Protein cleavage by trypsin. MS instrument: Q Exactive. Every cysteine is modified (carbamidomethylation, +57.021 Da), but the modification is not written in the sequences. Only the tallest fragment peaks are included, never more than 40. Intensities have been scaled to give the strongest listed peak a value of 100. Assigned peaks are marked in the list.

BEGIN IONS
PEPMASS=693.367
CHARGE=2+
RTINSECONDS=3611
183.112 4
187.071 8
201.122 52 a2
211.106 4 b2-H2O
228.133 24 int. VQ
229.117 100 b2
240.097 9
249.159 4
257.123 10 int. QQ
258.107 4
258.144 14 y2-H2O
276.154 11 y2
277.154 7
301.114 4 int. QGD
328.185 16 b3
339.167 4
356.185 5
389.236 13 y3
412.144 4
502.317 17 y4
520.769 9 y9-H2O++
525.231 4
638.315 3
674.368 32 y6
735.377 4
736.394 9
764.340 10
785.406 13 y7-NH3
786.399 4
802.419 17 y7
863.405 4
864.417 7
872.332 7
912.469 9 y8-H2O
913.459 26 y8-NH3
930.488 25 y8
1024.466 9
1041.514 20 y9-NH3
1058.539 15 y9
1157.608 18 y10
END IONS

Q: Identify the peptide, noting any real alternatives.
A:
1. VEVQQQGDLLEK (confidence 99%)

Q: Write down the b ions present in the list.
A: b2 and b3.

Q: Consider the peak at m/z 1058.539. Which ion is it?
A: m/z 1058.539, ion y9, the last 9 residues (QQQGDLLEK), charge 1+.

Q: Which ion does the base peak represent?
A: The peak at m/z 229.117 is assigned to b2, which represents the first 2 residues (VE), charge 1+.